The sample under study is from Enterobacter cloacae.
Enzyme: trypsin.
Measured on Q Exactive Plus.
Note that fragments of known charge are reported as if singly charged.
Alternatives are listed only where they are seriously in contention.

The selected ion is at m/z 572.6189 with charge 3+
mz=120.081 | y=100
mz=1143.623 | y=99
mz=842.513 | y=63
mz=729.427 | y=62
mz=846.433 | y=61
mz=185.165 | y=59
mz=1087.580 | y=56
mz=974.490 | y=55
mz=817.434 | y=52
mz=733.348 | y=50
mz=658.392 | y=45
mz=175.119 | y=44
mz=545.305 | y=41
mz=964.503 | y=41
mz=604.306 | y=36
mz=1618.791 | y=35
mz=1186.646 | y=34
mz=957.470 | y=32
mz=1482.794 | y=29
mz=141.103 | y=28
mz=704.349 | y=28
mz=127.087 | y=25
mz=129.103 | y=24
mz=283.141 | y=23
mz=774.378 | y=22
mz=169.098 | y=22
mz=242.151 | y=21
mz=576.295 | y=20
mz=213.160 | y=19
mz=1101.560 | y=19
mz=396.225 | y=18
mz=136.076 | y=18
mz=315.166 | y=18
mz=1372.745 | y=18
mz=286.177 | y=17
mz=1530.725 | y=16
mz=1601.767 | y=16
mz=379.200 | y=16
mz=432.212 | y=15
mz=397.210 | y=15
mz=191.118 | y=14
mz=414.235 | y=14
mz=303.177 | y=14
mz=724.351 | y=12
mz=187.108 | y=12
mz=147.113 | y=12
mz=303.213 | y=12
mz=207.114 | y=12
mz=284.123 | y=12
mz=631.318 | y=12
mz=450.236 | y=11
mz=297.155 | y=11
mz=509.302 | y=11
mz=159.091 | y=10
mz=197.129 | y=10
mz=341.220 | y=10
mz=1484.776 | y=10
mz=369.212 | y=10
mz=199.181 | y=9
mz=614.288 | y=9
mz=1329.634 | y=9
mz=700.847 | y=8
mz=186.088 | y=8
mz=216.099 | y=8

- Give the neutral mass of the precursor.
  1714.835 Da, i.e. (m/z − 1.00728) × 3.

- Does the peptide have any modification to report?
  No.

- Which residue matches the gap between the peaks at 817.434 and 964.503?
  The residue mass of phenylalanine (F) is 147.068, which matches the gap of 147.069.

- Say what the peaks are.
  175.119: y1
576.295: y4
704.349: y5
817.434: y6
964.503: y7
1101.560: y8
700.847: y11++
774.378: y12++
1618.791: y13
169.098: b2
1530.725: y12-NH3
1601.767: y13-NH3
141.103: a2
120.081: F immonium
159.091: W immonium

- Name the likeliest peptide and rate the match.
  PAFANNHFLQSQWR (high, 99%)

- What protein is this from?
  HTH-type transcriptional regulator MalT (malT, A0A7H8UD90), residues 679 to 692.

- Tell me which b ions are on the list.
  b2.

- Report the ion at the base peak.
  What appears at m/z 120.081 is F immonium, namely the immonium ion of phenylalanine.